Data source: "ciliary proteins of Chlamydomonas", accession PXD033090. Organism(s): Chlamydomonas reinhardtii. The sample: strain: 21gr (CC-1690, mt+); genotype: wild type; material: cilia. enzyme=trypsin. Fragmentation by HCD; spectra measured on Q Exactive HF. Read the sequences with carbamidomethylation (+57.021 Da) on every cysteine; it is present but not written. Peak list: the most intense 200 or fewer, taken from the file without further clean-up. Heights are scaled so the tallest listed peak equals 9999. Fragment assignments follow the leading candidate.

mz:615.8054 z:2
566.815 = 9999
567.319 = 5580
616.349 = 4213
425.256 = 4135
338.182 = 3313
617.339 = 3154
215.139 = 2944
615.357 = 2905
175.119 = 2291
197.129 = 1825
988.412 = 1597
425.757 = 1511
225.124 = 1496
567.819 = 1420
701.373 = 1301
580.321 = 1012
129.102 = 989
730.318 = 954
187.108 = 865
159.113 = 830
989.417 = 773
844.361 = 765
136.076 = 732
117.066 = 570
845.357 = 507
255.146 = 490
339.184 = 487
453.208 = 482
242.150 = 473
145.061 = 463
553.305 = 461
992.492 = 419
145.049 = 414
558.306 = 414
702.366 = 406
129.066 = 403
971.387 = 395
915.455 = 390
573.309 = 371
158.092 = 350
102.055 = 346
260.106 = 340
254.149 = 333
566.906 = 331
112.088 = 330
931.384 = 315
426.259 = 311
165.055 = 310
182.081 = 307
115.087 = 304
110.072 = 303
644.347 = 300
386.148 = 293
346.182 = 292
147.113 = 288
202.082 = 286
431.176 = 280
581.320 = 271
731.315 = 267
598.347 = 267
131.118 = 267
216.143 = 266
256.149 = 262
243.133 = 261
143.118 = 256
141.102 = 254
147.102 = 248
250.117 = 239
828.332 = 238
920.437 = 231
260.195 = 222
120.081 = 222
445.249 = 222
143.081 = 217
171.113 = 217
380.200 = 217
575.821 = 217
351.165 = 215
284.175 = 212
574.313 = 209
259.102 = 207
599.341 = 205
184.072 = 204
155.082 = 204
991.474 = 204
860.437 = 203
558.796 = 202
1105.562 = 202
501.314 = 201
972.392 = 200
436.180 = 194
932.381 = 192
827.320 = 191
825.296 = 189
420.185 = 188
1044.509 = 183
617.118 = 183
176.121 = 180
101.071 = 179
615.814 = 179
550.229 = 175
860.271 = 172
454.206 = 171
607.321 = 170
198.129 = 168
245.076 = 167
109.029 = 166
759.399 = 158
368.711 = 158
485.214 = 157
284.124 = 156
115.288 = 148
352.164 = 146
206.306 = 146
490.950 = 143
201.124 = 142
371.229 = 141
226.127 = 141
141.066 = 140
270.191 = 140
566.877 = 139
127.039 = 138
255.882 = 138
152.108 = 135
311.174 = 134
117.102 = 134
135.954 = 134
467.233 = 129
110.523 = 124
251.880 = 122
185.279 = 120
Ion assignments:
175.119	y1
346.182	y4
445.249	y5
573.309	y7
644.347	y8
701.373	y9
915.455	y11
1044.509	y12
187.108	b2
431.176	b4
158.092	y1-NH3
159.113	a2
102.055	imm. E
112.088	imm. R-NH3
176.121	y1 M+1
574.313	y7 M+1
Possible sequences:
1. SVEDVGAGAVGGGR (prob. 90%)
PTMs: none
Elemental formula: C49H83N17O20
Monoisotopic mass: 1229.6000 Da
Mass error: -3.1 ppm
Intensity explained: 11%
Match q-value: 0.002
Organism: Chlamydomonas reinhardtii
Order not shown by the fragments: S1-V2, G8-A9
Another precursor seems to contribute: ELGSNYNDYR (2+, m/z 615.77): b2 243.133, y2 338.182, y3 453.208, y5 730.318, y6 844.361, y7 931.384, y8 988.412